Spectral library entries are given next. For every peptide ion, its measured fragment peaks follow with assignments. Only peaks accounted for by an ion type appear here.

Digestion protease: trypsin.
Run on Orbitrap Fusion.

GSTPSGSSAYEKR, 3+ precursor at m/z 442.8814
136.08; 211 = imm. Y
175.12; 184 = y1
228.10; 263 = b3-H2O
303.21; 342 = y2
361.18; 559 = y10^3+
432.26; 230 = y3
449.23; 378 = y8^2+
492.74; 758 = y9^2+
541.27; 999 = y10^2+
595.32; 409 = y4
666.36; 191 = y5
753.39; 231 = y6
897.44; 370 = y8
984.47; 478 = y9
Confidence: 0.99

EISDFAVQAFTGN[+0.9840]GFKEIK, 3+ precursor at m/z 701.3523
201.12; 205 = IS internal
215.14; 999 = a2
225.12; 250 = b2-H2O
228.13; 215 = VQ internal
260.20; 233 = y2
299.17; 286 = AVQ internal
312.15; 180 = b3-H2O
350.13; 213 = SDF internal
421.17; 296 = SDFA internal
427.18; 453 = b4-H2O
574.25; 205 = b5-H2O
606.81; 192 = y11^2+
661.84; 191 = y12-H2O^2+
662.34; 579 = y12-NH3^2+
670.85; 234 = y12^2+
720.38; 443 = y13^2+
721.42; 366 = y6
755.90; 681 = y14^2+
829.43; 445 = y15^2+
848.41; 242 = b16-H2O^2+
886.95; 247 = y16^2+
893.47; 430 = y8
930.46; 739 = y17^2+
994.52; 444 = y9
1141.59; 416 = y10
1212.63; 453 = y11
1323.65; 262 = y12-NH3
1340.66; 188 = y12
Confidence: 0.98